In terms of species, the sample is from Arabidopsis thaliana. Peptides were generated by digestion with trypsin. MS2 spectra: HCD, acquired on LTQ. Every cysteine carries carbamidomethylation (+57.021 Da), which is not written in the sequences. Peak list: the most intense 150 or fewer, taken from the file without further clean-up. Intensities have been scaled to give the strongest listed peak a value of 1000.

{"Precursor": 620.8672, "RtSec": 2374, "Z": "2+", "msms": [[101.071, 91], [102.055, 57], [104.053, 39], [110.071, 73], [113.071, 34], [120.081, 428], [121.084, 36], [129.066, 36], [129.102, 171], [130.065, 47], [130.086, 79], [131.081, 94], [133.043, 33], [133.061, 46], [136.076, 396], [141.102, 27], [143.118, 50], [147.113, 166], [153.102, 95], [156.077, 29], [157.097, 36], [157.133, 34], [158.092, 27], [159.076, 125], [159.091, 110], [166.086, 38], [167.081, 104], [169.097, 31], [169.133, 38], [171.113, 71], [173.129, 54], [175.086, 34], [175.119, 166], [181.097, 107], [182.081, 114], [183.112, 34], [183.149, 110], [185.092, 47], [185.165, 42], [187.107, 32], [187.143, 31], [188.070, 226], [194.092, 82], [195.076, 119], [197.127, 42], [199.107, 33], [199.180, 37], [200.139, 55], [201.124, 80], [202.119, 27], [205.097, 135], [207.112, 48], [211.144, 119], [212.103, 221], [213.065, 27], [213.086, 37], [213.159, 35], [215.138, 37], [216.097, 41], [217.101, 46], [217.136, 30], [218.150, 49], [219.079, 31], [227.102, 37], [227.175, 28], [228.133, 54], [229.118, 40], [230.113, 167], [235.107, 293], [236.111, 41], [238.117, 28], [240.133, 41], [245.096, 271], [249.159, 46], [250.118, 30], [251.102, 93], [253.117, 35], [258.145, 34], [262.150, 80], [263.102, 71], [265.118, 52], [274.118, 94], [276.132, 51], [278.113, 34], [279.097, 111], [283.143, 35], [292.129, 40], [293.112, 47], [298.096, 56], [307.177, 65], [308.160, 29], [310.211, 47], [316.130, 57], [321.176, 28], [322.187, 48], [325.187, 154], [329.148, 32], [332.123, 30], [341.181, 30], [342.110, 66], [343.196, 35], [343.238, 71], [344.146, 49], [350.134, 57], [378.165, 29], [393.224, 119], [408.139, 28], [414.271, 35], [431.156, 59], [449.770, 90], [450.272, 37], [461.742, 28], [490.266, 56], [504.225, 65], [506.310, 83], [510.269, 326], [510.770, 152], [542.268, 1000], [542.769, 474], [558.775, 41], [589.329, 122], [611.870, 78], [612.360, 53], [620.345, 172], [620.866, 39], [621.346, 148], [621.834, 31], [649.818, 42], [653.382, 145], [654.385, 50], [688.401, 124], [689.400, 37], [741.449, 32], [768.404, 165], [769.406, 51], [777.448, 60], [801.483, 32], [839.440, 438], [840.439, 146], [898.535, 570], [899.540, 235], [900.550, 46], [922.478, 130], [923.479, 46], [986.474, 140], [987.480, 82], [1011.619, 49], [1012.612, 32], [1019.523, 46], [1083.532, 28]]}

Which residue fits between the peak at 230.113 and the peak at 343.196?
Subtraction gives 113.083, which matches the residue mass of leucine or isoleucine (L/I) (113.084).

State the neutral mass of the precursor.
1239.720 Da = 2 × (m/z − 1.00728).

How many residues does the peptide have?
The peptide is 11 residues long.

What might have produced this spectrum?
  QTIPLVVVESR [secure]

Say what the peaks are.
a1 101.071, immonium E 102.055, y1-NH3 158.092, y1 175.119, a2 202.119, b2-H2O 212.103, b2-NH3 213.086, b2 230.113, y2 262.150, internal-PLV 310.211, b3-H2O 325.187, b3 343.196, y8^2 449.770, y8^2 isotope 450.272, y4 490.266, y9^2 506.310, y5 589.329, p^2 620.866, y6 688.401, y6 isotope 689.400, y7 801.483, y8 898.535, y8 isotope 899.540, y8 2nd isotope 900.550, y9 1011.619

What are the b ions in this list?
b2 and b3.